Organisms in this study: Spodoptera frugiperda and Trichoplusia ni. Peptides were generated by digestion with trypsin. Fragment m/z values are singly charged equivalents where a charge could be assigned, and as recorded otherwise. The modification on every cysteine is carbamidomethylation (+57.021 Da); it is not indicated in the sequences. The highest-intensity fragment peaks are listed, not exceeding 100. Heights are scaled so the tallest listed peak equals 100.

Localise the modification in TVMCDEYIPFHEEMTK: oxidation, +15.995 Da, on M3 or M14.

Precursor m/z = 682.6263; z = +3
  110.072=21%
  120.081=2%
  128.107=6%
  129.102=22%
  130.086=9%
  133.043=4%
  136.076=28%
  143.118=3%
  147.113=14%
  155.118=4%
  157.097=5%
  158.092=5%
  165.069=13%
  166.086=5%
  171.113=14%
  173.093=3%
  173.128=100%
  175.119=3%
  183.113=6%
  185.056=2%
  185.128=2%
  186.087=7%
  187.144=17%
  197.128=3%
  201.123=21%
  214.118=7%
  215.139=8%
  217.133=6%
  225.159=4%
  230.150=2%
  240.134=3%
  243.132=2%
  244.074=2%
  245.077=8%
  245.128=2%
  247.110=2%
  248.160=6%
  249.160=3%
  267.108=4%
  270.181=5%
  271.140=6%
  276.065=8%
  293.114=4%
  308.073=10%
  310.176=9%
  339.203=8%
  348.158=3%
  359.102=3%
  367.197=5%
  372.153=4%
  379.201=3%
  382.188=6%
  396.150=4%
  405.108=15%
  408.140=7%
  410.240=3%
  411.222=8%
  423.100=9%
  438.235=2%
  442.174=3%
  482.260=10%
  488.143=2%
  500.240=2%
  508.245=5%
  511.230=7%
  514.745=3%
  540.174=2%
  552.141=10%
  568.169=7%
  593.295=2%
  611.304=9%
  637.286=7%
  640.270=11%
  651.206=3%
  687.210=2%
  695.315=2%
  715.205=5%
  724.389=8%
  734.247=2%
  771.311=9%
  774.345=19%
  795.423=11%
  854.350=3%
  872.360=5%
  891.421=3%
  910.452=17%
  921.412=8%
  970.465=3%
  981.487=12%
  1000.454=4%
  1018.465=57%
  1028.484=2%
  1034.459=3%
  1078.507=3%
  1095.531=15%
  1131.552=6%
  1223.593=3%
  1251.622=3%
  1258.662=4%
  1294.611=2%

The assignment to M3 agrees with y6+ at 774.345, y7+ at 921.412 and y8+ at 1018.465, while the assignment to M14 does not. Position of the modification: M3. Written out: TVM[+15.9949]CDEYIPFHEEMTK.

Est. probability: 99%
Assigned peaks: 147.113 [y1+], 248.160 [y2+], 379.201 [y3+], 508.245 [y4+], 637.286 [y5+], 774.345 [y6+], 921.412 [y7+], 1018.465 [y8+], 1131.552 [y9+], 1294.611 [y10+], 201.123 [b2+], 348.158 [b3+], 129.102 [y1-H2O+], 130.086 [y1-NH3+], 230.150 [y2-H2O+], 1000.454 [y8-H2O+], 183.113 [b2-H2O+], 734.247 [b6-H2O+], 173.128 [a2+], 217.133 [internal PF-CO], 245.077 [internal DE], 245.128 [internal PF], 247.110 [internal VM[+15.9949]], 267.108 [internal HE], 276.065 [internal CD], 293.114 [internal EY], 308.073 [internal M[+15.9949]C], 382.188 [internal PFH], 396.150 [internal HEE], 405.108 [internal CDE], 408.140 [internal DEY], 423.100 [internal M[+15.9949]CD], 511.230 [internal PFHE], 552.141 [internal M[+15.9949]CDE], 568.169 [internal CDEY], 640.270 [internal PFHEE], 771.311 [internal PFHEEM], 110.072 [imm. H], 120.081 [imm. F], 133.043 [imm. C(cam)], 136.076 [imm. Y]